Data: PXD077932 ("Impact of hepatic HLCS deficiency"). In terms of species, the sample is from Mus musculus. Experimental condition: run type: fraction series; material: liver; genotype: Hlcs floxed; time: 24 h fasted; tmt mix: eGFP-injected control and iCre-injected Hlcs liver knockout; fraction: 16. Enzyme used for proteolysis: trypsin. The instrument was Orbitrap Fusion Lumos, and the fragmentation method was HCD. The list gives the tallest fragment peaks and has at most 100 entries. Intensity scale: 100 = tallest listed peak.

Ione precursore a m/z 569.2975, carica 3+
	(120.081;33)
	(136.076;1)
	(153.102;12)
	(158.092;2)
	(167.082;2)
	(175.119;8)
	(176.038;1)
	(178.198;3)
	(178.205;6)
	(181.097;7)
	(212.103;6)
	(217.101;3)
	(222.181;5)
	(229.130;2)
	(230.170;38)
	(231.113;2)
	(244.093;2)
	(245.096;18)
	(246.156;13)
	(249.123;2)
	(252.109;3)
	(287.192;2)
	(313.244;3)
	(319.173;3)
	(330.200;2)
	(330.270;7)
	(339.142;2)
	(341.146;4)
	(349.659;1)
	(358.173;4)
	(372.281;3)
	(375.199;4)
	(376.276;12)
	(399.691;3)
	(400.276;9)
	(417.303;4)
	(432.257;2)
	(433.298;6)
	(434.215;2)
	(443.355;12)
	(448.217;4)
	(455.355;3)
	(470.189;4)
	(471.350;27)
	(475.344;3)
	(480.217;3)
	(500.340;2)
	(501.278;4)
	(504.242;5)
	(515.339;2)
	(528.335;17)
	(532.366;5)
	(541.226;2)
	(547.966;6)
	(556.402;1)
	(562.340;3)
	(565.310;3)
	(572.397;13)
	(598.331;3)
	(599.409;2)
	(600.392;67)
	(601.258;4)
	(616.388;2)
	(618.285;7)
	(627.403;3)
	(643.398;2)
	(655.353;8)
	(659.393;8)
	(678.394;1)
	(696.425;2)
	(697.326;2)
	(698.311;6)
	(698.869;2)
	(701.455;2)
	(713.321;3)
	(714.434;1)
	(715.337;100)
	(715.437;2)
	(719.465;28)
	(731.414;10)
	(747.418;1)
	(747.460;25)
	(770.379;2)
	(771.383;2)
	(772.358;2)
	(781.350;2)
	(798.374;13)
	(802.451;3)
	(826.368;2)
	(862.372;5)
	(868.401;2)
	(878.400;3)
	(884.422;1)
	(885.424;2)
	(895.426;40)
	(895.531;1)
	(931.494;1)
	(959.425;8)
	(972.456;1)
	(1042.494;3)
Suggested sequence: K[TMT6plex]IEFPM[Oxidation]PNEEAR
Estimated probability: 0.95
Alternative assignments: none found
Modified residues: a TMT 6/10/11-plex tag on K1 and oxidation on M6; Intensity explained: 71%; Bonds covered: 10 of 11; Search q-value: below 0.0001; Protein match: 26S proteasome regulatory subunit 6A (Psmc3, O88685); Residues: 354-365
Matched peaks: 715.337 is y6, 600.392 is b3, 895.426 is y8-CH4SO, 230.170 is tag ion, 120.081 is F immonium, 719.465 is a4, 471.350 is b2, 747.460 is b4, 245.096 is internal-PM[Oxidation], 798.374 is y7-CH4SO, 246.156 is y2, 572.397 is a3, 443.355 is a2, 175.119 is y1, 959.425 is y8, 618.285 is y5, 330.270 is a1, 698.311 is y6-NH3, 212.103 is internal-PN, 547.966 is p-CH4SO(3+), 862.372 is y7, 504.242 is y4, 375.199 is y3, 358.173 is y6(2+), 341.146 is internal-PNE, 470.189 is internal-PNEE, 448.217 is y8-CH4SO(2+), 601.258 is y5-NH3, 480.217 is y8(2+), 217.101 is internal-PM[Oxidation]-CO, 1042.494 is y9-CH4SO, 158.092 is y1-NH3, 229.130 is y2-NH3, 244.093 is internal-NE, 697.326 is y6-H2O, 541.226 is internal-PNEEA, 349.659 is y6-NH3(2+)